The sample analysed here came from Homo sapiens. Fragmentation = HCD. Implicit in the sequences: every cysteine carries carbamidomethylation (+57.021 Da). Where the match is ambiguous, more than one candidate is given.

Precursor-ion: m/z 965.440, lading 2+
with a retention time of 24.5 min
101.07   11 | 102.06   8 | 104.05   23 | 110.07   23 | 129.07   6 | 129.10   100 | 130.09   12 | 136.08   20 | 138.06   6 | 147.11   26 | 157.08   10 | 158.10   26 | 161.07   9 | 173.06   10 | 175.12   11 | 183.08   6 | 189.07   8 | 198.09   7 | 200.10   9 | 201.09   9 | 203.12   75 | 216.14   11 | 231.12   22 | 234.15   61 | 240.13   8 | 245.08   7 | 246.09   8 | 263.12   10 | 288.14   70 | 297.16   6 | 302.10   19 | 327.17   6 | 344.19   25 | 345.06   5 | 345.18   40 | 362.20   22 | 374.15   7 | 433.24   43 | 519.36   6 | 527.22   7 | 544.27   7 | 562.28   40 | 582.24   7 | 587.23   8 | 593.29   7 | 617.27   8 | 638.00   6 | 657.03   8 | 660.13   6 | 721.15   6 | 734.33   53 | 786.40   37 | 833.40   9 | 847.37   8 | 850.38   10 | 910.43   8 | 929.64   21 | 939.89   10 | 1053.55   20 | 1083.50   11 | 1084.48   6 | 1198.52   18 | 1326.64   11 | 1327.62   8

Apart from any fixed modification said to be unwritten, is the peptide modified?
No, nothing to report.

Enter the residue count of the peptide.
18 amino acid residues.

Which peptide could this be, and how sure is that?
MVGMGQKDSYVGDEAQSK
Probability: 99%
Could also be: none

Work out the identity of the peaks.
147.11 (y1), 234.15 (y2), 362.20 (y3), 433.24 (y4), 562.28 (y5), 734.33 (y7), 833.40 (y8), 1083.50 (y10), 1198.52 (y11), 850.38 (y16^2), 231.12 (b2), 288.14 (b3), 847.37 (b8), 129.10 (y1-H2O), 130.09 (y1-NH3), 216.14 (y2-H2O), 344.19 (y3-H2O), 345.18 (y3-NH3), 544.27 (y5-H2O), 587.23 (b6-NH3), 203.12 (a2), 161.07 (int(GM-CO)), 173.06 (int(GD)), 183.08 (int(EA-H2O)), 189.07 (int(GM)), 200.10 (int(AQ)), 201.09 (int(EA)), 245.08 (int(DE)), 246.09 (int(GMG)), 302.10 (int(GDE)), 374.15 (int(GMGQ)), 101.07 (imm Q), 102.06 (imm E), 104.05 (imm M), 136.08 (imm Y)

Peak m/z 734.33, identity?
The ion at m/z 734.33 is y7, corresponding to the last 7 residues (GDEAQSK), charge 1+.

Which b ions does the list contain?
b2, b3 and b8.

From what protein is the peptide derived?
Actin, cytoplasmic 2 (ACTG1, P63261), residues 44 to 61 (shared; other genes: 5).

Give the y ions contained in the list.
y1, y2, y3, y4, y5, y7, y8, y10, y11 and y16.